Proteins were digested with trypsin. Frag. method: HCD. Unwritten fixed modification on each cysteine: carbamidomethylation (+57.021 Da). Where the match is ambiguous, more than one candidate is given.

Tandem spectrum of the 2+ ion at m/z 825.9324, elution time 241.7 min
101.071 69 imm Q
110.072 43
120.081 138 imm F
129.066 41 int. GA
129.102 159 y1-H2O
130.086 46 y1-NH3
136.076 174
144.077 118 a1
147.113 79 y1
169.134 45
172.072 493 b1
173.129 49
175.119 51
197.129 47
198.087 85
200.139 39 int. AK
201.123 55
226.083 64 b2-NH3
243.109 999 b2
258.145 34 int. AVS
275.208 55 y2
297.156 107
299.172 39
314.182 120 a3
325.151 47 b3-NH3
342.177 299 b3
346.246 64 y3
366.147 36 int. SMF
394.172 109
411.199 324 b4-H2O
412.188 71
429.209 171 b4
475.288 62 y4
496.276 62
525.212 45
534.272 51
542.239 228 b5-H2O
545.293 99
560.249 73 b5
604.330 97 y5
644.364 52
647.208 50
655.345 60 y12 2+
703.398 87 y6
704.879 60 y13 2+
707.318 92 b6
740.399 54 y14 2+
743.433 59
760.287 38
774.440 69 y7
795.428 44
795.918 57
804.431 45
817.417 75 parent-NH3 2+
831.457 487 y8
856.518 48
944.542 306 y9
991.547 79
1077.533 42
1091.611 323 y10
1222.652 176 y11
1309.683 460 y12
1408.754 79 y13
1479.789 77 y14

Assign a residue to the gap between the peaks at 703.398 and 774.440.
The spacing comes out at 71.042. That corresponds to alanine (A), residue mass 71.037.

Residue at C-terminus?
K, lysine.

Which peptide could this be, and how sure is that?
1) [+43.0058]-QAVSMFLGAVEEAKK (99%)

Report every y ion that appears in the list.
y1, y2, y3, y4, y5, y6, y7, y8, y9, y10, y11, y12, y13 and y14.

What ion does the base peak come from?
Ion b2 is the peak at m/z 243.109: the first 2 residues (QA), charge 1+.